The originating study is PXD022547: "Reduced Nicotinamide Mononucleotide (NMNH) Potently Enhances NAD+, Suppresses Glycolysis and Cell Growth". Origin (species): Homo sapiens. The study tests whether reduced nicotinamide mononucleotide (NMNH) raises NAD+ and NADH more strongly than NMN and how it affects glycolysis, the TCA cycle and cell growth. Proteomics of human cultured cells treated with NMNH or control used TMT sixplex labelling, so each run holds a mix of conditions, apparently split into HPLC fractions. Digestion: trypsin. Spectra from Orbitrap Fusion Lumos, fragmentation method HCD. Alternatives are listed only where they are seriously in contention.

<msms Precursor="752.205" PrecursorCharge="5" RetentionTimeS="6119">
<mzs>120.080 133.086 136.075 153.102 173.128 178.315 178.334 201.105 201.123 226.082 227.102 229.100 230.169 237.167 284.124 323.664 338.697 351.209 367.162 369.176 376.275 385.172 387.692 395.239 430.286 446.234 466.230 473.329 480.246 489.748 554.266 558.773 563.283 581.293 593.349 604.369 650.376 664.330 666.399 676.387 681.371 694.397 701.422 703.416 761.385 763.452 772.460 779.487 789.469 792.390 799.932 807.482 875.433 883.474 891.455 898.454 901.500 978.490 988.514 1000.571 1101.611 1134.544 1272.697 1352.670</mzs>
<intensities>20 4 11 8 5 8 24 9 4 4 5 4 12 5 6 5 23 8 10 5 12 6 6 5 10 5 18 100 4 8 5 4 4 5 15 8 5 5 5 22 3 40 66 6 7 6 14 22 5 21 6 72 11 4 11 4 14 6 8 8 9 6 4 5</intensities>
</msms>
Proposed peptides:
1. [TMT6plex]-K[Lactyl]YTLPPGVDPTQVSSSLSPEGTLTVEAPMPK[TMT6plex] - tentative
Fragment assignments:
ion	m/z
y2	473.33
b4	807.48
y4	701.42
b3	694.40
b3-H2O²⁺	338.70
a4	779.49
b3-H2O	676.39
int(PPGVD)	466.23
b2	593.35
y5	772.46
y6	901.50
cleaved tag	230.17
y1	376.28
Imm-Y	136.08
b1	430.29
int(PM-CO)	201.11
y8	1101.61
y3	604.37
y7	1000.57
y4²⁺	351.21
int(PEGT)	385.17
int(PEG)	284.12
b12²⁺	799.93
y2²⁺	237.17
a3	666.40
b4-H2O²⁺	395.24
b4-H2O	789.47
int(PE)	227.10
int(PGVD)	369.18
int(SL-CO)	173.13
int(PM)	229.10
int(SL)	201.12
b9	1272.70
int(PPGVDP)	563.28